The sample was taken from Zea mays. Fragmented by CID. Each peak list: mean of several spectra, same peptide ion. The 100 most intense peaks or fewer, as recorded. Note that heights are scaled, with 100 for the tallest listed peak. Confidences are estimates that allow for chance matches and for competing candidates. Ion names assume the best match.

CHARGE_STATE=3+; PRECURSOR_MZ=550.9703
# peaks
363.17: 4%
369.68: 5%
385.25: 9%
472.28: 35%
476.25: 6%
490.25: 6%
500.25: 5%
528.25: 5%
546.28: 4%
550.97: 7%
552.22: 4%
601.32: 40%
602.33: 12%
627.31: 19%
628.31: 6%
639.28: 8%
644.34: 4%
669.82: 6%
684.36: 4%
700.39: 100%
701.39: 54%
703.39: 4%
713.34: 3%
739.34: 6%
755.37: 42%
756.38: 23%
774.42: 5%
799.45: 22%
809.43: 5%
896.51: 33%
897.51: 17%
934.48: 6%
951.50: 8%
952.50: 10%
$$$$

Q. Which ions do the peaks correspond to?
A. b3-H2O = 363.17, b6-NH3 2+ = 369.68, y3 = 385.25, y4 = 472.28, b8 2+ = 476.25, a4 = 500.25, b4 = 528.25, parent 3+ = 550.97, y5 = 601.32, y5 isotope = 602.33, b5 = 627.31, b5 isotope = 628.31, y6 = 700.39, y6 isotope = 701.39, b6 = 755.37, b6 isotope = 756.38, y7 = 799.45, y8 = 896.51, y8 isotope = 897.51, b8-NH3 = 934.48, b8 = 951.50

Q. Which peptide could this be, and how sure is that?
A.
1. KDHFVQPVVESPLR 99%

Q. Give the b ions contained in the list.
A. b4, b5, b6 and b8.

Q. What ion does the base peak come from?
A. The signal at m/z 700.39 corresponds to y6, namely the last 6 residues (VESPLR), charge 1+.

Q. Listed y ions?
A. y3, y4, y5, y6, y7 and y8.